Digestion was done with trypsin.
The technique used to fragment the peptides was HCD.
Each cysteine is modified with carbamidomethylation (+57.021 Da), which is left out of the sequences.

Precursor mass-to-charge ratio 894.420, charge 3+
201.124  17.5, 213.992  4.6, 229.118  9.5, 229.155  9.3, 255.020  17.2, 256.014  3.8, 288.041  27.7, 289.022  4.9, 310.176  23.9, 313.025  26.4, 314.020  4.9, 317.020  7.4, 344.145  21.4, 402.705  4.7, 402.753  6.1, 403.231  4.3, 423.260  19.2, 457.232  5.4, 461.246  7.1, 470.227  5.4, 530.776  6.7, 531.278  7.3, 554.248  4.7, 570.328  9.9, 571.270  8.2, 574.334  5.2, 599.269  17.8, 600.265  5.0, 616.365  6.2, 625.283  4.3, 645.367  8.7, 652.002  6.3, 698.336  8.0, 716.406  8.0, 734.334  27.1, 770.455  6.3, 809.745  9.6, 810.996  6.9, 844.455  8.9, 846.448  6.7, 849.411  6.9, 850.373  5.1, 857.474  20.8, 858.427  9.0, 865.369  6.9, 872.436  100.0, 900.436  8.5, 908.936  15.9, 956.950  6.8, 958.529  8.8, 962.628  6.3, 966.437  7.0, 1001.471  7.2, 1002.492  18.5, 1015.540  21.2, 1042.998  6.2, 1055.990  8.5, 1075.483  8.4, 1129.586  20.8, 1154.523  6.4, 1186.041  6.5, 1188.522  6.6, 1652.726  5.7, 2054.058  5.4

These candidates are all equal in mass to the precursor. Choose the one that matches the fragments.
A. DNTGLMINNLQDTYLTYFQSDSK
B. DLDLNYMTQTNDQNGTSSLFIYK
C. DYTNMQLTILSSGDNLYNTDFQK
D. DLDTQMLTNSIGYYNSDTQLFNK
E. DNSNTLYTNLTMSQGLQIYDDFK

Answer: B, DLDLNYMTQTNDQNGTSSLFIYK.

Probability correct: 0.99
Annotation: 201.124 = a2, 229.118 = b2, 310.176 = y2, 344.145 = b3, 423.260 = y3, 457.232 = b4, 554.248 = b5-NH3, 570.328 = y4, 571.270 = b5, 734.334 = b6, 770.455 = y6, 849.411 = y15-H2O++, 857.474 = y7, 858.427 = y15++, 865.369 = b7, 900.436 = y16-NH3++, 908.936 = y16++, 958.529 = y8, 966.437 = b8, 1015.540 = y9, 1055.990 = y18++, 1129.586 = y10